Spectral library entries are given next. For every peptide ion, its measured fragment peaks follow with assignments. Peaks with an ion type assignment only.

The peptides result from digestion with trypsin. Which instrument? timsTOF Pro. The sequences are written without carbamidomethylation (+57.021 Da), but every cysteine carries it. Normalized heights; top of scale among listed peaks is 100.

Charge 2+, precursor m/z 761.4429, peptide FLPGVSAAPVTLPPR
341.179:4.36 (int(PGVS))
369.222:9.95 (y3)
412.214:3.80 (int(PGVSA))
483.254:11.72 (int(PGVSAA))
583.351:2.78 (y5)
622.359:3.46 (y13-H2O++)
672.367:2.63 (b7)
779.476:30.54 (y7)
850.509:12.33 (y8)
921.542:7.02 (y9)
1008.582:11.83 (y10)
1107.641:6.09 (y11)
1164.666:5.50 (y12)
1165.669:5.56 (y12 13C)
1244.713:6.06 (y13-NH3)
1261.726:100.00 (y13)
1374.807:11.72 (y14)
Assignment confidence: confident, 99%

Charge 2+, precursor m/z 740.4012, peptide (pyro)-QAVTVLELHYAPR
272.160:2.19 (int(AVT))
272.169:2.36 (y2)
282.146:3.02 (b3)
342.199:2.52 (int(VLE))
343.207:7.35 (y3)
355.195:6.29 (a4)
365.180:59.77 (b4-H2O)
378.709:2.55 (y6++)
380.191:3.63 (int(ELH))
383.191:19.46 (b4)
434.225:4.71 (y7-H2O++)
443.246:4.38 (int(TVLE))
464.249:26.61 (b5-H2O)
469.221:3.35 (int(HYAP))
482.258:19.65 (b5)
493.276:4.93 (int(LELH))
506.269:27.88 (y4)
543.255:4.77 (int(ELHY))
549.312:7.51 (y9++)
595.345:17.60 (b6)
599.828:12.54 (y10++)
626.294:5.99 (y5-NH3)
643.329:62.65 (y5)
724.388:14.94 (b7)
756.413:59.28 (y6)
837.468:4.21 (b8)
867.437:2.80 (y7-H2O)
868.427:4.07 (y7-NH3)
885.455:60.55 (y7)
974.536:18.24 (b9)
980.530:2.75 (y8-H2O)
998.539:100.00 (y8)
1097.608:24.40 (y9)
1137.592:2.49 (b10)
1198.650:4.35 (y10)
1479.790:42.60 (p)
Assignment confidence: confident, 99%